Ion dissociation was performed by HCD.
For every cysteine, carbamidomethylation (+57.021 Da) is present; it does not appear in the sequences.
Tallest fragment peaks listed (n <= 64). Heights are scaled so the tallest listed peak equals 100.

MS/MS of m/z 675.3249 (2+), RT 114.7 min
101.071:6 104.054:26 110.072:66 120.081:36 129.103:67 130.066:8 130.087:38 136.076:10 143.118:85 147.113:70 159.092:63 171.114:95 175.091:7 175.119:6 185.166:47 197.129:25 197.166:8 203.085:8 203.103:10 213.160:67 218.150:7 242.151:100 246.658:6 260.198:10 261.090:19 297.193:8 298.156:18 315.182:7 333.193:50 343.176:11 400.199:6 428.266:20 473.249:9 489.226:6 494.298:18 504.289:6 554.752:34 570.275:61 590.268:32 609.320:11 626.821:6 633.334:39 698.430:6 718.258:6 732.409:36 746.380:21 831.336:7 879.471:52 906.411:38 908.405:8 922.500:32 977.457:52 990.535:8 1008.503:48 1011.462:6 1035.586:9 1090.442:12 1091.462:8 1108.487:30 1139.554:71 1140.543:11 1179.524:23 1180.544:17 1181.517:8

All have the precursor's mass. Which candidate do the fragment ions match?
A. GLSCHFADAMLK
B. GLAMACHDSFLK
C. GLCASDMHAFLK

B, namely GLAMACHDSFLK.

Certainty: 0.99
Peak assignments:
104.054,immonium M
110.072,immonium H
120.081,immonium F
129.103,y1-H2O
130.087,y1-NH3
143.118,a2
147.113,y1
171.114,b2
175.091,AM-CO internal
203.085,AM internal
242.151,b3
260.198,y2
489.226,y8 2+
494.298,y4
554.752,y9 2+
590.268,y10 2+
609.320,y5
746.380,y6
906.411,y7
977.457,y8
1090.442,b10
1091.462,y9-NH3
1108.487,y9
1179.524,y10